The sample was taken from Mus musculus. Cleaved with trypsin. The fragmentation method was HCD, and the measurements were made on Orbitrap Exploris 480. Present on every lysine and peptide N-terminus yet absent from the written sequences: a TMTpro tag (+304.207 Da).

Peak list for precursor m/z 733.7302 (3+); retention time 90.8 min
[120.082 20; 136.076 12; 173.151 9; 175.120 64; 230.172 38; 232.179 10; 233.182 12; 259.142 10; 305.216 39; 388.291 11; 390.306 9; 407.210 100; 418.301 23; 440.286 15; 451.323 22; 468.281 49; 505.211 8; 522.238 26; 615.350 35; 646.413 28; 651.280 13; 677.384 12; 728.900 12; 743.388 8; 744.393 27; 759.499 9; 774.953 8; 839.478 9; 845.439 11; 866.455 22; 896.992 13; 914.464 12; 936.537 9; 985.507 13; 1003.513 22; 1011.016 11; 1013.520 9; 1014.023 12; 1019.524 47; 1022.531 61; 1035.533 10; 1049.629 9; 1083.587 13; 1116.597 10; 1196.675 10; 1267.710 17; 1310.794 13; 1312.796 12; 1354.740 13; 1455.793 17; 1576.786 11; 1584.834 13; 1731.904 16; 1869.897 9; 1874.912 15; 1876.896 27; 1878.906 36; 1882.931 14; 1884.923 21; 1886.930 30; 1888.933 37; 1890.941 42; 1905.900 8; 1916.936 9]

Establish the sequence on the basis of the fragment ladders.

Given a precursor m/z of 733.7302 and a charge of 3+, the neutral mass equals 2198.169 Da.

y-ion ladder, read starting at the C-terminus, from H2O plus a proton (19.018):
y1 175.120: +156.102 = R
y3 407.210: +232.090 = a gap that may be M + T (this step gives no order)
y4 522.238: +115.028 = D
y5 651.280: +129.042 = E
y6 1083.587: +432.307 = K(+304.21)
y7 1196.675: +113.088 = L/I
y8 1267.710: +71.035 = A
y9 1354.740: +87.030 = S
y10 1455.793: +101.053 = T
y11 1584.834: +129.041 = E
y12 1731.904: +147.070 = F
Mass difference, last y ion to MH+: 467.27 = Y with the terminal +304.21

Stepping through the b ions from the N-terminus, beginning from a proton (1.007):
b1 468.281: +467.274 = Y with the terminal +304.21
b2 615.350: +147.069 = F
b3 744.393: +129.043 = E
b4 845.439: +101.046 = T
b6 1003.513: +158.074 = a gap that may be A + S, or G + T (this step gives no order)
b7 1116.597: +113.084 = L/I

These singly charged ions give only part of the sequence: YFETSALKED<gap 232.090>R. L = Leu or Ile.

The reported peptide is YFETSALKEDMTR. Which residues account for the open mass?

232.090 Da is MT, whose residues add up to 232.088.
Total: 2198.154 Da calculated, 2198.169 Da from the precursor.

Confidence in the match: almost certain
Marked peaks: immonium F (120.082) | immonium Y (136.076) | y1 (175.120) | y2-17 (259.142) | tag ion (305.216) | y3 (407.210) | a1 (440.286) | b1 (468.281) | y4-17 (505.211) | y4 (522.238) | b2 (615.350) | y5 (651.280) | internal KED (677.384) | b3 (744.393) | b8^2 (774.953) | b9^2 (839.478) | b4 (845.439) | y12^2 (866.455) | b10^2 (896.992) | b5-18 (914.464) | b6-18 (985.507) | b6 (1003.513) | y6 (1083.587) | b7 (1116.597) | y7 (1196.675) | y8 (1267.710) | y9 (1354.740) | y10 (1455.793) | y11 (1584.834) | y12 (1731.904)